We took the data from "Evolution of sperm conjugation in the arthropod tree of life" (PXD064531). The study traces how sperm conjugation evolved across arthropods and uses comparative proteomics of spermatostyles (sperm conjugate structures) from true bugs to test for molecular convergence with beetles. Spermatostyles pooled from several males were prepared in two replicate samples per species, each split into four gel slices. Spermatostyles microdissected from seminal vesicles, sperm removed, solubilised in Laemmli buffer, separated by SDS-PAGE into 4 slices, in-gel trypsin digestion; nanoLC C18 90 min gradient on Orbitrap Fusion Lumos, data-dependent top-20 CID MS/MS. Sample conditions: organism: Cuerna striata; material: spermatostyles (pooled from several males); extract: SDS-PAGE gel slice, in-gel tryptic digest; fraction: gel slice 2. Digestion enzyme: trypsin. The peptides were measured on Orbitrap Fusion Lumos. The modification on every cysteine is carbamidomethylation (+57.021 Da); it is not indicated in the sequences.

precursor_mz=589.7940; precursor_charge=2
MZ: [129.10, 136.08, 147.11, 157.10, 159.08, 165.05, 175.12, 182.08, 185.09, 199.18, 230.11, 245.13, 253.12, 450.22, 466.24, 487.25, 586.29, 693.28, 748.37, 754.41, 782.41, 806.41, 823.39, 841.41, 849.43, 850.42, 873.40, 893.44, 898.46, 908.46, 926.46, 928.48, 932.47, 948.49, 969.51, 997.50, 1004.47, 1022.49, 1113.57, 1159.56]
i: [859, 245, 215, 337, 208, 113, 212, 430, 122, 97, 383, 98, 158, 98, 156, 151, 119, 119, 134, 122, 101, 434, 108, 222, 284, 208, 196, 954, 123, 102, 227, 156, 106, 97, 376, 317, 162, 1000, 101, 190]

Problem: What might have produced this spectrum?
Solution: GVESGRPVGSAY
P(correct): 99%

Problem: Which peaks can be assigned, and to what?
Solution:
a2 129.10
imm Y 136.08
b2 157.10
int(SA) 159.08
y1 182.08
y2 253.12
b6 586.29
b8 782.41
y8 806.41
y9 893.44
b10-H2O 908.46
b10 926.46
a11 969.51
b11 997.50
y10-H2O 1004.47
y10 1022.49

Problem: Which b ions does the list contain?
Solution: b2, b6, b8, b10 and b11.

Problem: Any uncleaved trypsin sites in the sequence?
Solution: No.

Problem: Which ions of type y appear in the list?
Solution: y1, y2, y8, y9 and y10.